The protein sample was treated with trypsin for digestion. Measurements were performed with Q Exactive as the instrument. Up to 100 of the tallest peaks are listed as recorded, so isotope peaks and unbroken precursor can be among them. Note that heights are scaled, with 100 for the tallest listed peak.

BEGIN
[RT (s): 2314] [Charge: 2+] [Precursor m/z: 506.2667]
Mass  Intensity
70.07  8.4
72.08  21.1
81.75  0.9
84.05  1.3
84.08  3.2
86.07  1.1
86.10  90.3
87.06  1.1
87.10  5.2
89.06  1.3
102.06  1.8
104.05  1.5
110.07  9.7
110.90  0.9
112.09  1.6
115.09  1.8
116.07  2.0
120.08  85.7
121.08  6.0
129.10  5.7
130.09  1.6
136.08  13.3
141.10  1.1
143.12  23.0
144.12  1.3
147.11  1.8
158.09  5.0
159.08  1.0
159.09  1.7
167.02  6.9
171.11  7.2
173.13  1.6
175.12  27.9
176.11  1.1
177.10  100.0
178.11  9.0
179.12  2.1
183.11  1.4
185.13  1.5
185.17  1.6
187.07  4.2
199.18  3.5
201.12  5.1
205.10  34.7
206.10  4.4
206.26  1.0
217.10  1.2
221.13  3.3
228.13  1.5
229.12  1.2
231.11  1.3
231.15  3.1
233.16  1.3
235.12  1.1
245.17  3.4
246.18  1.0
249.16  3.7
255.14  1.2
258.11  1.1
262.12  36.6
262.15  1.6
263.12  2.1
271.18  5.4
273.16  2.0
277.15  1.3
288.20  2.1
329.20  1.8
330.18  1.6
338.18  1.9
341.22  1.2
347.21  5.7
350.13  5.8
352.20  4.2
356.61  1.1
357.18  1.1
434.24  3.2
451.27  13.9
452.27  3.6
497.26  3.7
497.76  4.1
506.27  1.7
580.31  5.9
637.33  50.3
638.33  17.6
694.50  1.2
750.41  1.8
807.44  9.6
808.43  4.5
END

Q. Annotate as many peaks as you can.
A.
- y1, 175.12
- y2, 288.20
- y3, 451.27
- y4, 580.31
- y5, 637.33
- y6, 750.41
- y7, 807.44
- b2, 205.10
- b3, 262.12
- y1-NH3, 158.09
- y2-NH3, 271.18
- y3-NH3, 434.24
- a2, 177.10
- p-H2O²⁺, 497.26
- GL-CO internal, 143.12
- GE-CO internal, 159.08
- GL internal, 171.11
- GE internal, 187.07
- GLG internal, 228.13
- YL-CO internal, 249.16
- YL internal, 277.15
- GEY internal, 350.13
- GLGE internal, 357.18
- imm E-H2O, 84.05
- imm L/I, 86.10
- imm E, 102.06
- imm R-NH3, 112.09
- imm F, 120.08
- imm Y, 136.08
- imm L/I iso1, 87.10
- imm F iso1, 121.08
- GL-CO internal iso1, 144.12
- a2 iso1, 178.11
- b2 iso1, 206.10
- b3 iso1, 263.12
- y3 iso1, 452.27
- p-H2O²⁺ iso1, 497.76
- y5 iso1, 638.33

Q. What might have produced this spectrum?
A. GFGLGEYLR, 99%

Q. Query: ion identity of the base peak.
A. m/z 177.10 = a2; the first 2 residues (GF), charge 1+, minus CO.

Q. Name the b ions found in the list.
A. b2 and b3.

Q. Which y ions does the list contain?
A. y1, y2, y3, y4, y5, y6 and y7.

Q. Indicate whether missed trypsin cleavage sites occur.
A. No missed sites.